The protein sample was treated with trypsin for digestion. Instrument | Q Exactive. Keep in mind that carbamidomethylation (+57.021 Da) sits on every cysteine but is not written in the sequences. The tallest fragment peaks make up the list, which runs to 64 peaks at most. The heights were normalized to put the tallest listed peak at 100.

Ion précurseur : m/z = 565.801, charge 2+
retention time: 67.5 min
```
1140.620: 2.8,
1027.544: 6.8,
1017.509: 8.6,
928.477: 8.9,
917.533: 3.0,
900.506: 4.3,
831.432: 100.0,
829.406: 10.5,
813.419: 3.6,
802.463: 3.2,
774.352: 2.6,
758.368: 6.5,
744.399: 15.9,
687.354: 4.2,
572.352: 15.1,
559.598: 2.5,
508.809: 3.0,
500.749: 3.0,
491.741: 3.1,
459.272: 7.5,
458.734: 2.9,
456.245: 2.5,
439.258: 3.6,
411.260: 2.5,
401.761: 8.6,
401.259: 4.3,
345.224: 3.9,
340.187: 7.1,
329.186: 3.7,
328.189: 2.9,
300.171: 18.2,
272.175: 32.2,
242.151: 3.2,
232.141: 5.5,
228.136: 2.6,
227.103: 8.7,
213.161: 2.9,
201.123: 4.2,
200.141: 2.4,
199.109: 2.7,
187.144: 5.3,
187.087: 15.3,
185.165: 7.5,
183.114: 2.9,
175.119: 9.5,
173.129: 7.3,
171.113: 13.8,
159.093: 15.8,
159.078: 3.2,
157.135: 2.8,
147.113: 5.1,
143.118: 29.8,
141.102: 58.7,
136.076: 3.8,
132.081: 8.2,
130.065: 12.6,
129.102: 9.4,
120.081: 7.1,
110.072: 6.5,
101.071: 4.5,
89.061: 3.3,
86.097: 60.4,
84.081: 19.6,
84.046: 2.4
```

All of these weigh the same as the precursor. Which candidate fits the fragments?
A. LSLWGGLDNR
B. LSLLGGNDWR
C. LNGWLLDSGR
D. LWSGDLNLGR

LWSGDLNLGR, option D.

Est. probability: 0.99
Explained peaks:
175.12: y1
232.14: y2
345.22: y3
459.27: y4
572.35: y5
744.40: y7
831.43: y8
1017.51: y9
300.17: b2
813.42: y8-H2O
500.75: y9-NH3²⁺
272.18: a2
143.12: LG-CO internal
171.11: LG internal
200.14: LN-CO internal
228.14: LN internal
456.25: DLNL internal
86.10: immonium L/I
159.09: immonium W